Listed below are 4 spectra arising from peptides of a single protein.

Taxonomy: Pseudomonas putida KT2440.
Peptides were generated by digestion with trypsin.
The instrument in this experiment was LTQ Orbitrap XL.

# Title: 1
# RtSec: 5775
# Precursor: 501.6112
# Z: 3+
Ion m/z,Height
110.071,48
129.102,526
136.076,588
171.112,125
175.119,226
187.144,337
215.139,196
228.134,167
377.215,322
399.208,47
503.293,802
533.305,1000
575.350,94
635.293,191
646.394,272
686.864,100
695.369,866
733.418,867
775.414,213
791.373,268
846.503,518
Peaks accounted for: y1 = 175.119 | y3 = 377.215 | y5 = 533.305 | y6 = 646.394 | y7 = 733.418 | y8 = 846.503 | y13²⁺ = 695.369 | b2 = 171.112 | y13-NH3²⁺ = 686.864
Match: IGDENKLSLGVTTR, high, 99%

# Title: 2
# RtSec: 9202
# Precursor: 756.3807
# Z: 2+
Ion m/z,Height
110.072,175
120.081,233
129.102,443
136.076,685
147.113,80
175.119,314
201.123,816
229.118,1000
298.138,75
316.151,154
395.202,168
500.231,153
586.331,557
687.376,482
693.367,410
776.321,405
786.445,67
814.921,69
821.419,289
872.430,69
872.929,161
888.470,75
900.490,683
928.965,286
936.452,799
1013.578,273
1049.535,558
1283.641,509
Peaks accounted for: y1 = 175.119 | y3 = 395.202 | y6 = 693.367 | y7 = 821.419 | y8 = 936.452 | y9 = 1049.535 | y11 = 1283.641 | b2 = 229.118 | b3 = 316.151 | b3-H2O = 298.138 | a2 = 201.123 | Imm-F = 120.081 | Imm-Y = 136.076
Match: VESFLDQGIQGYR, high, 99%
Looks chimeric with: DLAEALNVTPGTVGR (2+), giving b5 = 500.231 | y6 = 586.331 | y7 = 687.376 | y8 = 786.445 | y9 = 900.490 | y10 = 1013.578

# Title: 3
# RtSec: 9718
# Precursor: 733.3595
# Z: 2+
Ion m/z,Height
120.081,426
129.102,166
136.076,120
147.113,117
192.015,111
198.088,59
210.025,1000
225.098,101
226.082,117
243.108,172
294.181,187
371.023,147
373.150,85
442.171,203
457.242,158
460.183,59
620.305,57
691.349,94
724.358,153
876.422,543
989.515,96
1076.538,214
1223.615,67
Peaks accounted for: y1 = 147.113 | y2 = 294.181 | y3 = 457.242 | y4 = 620.305 | y5 = 691.349 | y7 = 876.422 | y8 = 989.515 | y9 = 1076.538 | y10 = 1223.615 | b2 = 243.108 | y1-H2O = 129.102 | b2-H2O = 225.098 | b2-NH3 = 226.082 | b3-NH3 = 373.150 | b4-NH3 = 460.183 | precursor-H2O²⁺ = 724.358 | Imm-F = 120.081 | Imm-Y = 136.076
Match: QNFSIGQAYYFK, high, 99%

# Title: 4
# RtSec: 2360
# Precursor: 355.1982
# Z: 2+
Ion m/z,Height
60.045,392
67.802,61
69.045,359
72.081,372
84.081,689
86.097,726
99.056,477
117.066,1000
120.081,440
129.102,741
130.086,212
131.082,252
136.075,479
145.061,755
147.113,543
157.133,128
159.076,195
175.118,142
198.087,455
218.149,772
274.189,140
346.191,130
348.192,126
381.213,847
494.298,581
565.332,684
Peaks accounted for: y1 = 147.113 | y2 = 218.149 | y3 = 381.213 | y4 = 494.298 | y5 = 565.332 | b2 = 145.061 | y1-H2O = 129.102 | y1-NH3 = 130.086 | b3-H2O = 198.087 | a2 = 117.066 | precursor-H2O²⁺ = 346.191 | int SA-CO = 131.082 | int SA = 159.076 | int ALY = 348.192 | Imm-S = 60.045 | Imm-K-NH3 = 84.081 | Imm-L/I = 86.097 | Imm-Y = 136.075
Match: GSALYAK, high, 99%

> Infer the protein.
LPS-assembly protein LptD (lptD, A5VXJ8).

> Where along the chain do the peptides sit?
GSALYAK (239-245), IGDENKLSLGVTTR (680-693), QNFSIGQAYYFK (703-714), VESFLDQGIQGYR (916-928).

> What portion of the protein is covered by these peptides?
A total of 46 of 935 residues (5%).